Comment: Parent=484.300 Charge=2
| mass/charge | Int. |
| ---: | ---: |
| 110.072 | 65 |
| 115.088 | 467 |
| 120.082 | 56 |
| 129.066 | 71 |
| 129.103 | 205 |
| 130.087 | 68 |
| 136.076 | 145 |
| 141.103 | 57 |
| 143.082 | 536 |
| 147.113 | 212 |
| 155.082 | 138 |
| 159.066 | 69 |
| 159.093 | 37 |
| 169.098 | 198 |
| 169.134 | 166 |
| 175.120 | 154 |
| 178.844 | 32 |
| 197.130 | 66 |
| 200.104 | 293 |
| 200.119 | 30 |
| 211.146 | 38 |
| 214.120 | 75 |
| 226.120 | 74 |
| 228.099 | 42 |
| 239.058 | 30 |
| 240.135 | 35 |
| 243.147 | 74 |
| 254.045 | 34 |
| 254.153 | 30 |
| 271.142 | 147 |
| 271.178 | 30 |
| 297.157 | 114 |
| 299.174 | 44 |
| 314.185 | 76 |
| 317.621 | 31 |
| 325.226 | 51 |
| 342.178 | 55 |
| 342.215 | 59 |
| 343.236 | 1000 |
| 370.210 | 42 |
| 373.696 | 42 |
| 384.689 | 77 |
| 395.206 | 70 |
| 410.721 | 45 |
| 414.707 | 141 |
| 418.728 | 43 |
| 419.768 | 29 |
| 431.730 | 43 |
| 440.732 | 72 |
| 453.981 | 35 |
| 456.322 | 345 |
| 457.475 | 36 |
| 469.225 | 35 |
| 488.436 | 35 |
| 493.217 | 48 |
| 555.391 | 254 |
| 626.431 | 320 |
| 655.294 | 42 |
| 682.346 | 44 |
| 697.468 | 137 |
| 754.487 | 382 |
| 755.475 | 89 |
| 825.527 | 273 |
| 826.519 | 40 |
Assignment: AAAGAAVLPVK, high, 90%
Modified residues: none | Elemental formula: C44H78N12O12 | Explained intensity: 69% | Protein match: Polycomb protein SUZ12 (SUZ12, Q15022) | Taxon: Homo sapiens | Precursor neutral mass: 966.585 Da | Residues the ladder does not order: P9-V10
Matched peaks: y3 (343.236) | b2 (143.082) | a2 (115.088) | y8 (754.487) | y4 (456.322) | y6 (626.431) | int. AAG (200.104) | y9 (825.527) | y5 (555.391) | y1 (147.113) | y1-H2O (129.103) | int. PV-CO (169.134) | b4 (271.142) | y7 (697.468) | a5 (314.185) | b3 (214.120) | a4 (243.147) | int. AG (129.066) | b6-H2O (395.206) | y1-NH3 (130.087) | int. PV (197.130) | b5 (342.178) | y3-H2O (325.226) | int. GAAV (299.174) | int. LP (211.146)

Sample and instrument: The sample originates from Homo sapiens. Fragmentation by HCD.